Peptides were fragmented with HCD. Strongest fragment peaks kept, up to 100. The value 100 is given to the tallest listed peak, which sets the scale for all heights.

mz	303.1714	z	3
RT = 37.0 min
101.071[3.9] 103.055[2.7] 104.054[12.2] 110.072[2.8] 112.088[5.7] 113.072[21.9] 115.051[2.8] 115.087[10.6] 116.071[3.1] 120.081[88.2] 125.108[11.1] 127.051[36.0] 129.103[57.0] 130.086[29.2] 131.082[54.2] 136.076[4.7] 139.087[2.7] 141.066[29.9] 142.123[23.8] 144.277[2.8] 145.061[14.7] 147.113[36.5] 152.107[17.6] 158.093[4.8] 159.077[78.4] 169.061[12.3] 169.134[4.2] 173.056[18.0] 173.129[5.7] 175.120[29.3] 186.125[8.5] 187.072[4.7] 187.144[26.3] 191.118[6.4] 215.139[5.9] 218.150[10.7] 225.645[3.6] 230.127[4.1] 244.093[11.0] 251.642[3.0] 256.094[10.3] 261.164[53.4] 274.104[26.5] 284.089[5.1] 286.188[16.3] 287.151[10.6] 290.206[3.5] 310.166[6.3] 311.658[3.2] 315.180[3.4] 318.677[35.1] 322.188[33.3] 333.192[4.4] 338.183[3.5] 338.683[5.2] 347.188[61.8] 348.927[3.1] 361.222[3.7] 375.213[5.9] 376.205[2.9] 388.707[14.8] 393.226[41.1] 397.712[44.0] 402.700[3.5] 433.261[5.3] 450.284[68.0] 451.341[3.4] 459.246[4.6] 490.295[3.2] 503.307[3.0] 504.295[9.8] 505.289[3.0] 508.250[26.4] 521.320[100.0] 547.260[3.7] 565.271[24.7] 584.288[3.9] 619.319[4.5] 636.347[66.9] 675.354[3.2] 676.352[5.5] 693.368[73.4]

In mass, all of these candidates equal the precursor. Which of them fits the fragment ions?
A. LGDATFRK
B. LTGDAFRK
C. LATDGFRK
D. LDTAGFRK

The answer is B.

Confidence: 99%
Ion assignments: 521.320 = y4; 120.081 = Imm-F; 159.077 = int. TG; 693.368 = y6; 450.284 = y3; 636.347 = y5; 347.188 = y6++; 129.103 = y1-H2O; 131.082 = int. TG-CO; 261.164 = y4++; 397.712 = y7++; 147.113 = y1; 318.677 = y5++; 141.066 = int. TG-H2O; 130.086 = y1-NH3; 274.104 = int. TGD; 187.144 = a2; 173.056 = int. GD; 286.188 = y2-NH3; 388.707 = y7-H2O++; 145.061 = int. GD-CO; 244.093 = int. GDA; 256.094 = int. TGD-H2O; 504.295 = y4-NH3; 310.166 = y5-NH3++; 375.213 = int. AFR; 215.139 = b2; 112.088 = Imm-R-NH3; 433.261 = y3-NH3; 187.072 = int. DA; 619.319 = y5-NH3; 225.645 = y3++; 338.183 = y6-H2O++; 675.354 = y6-H2O; 503.307 = y4-H2O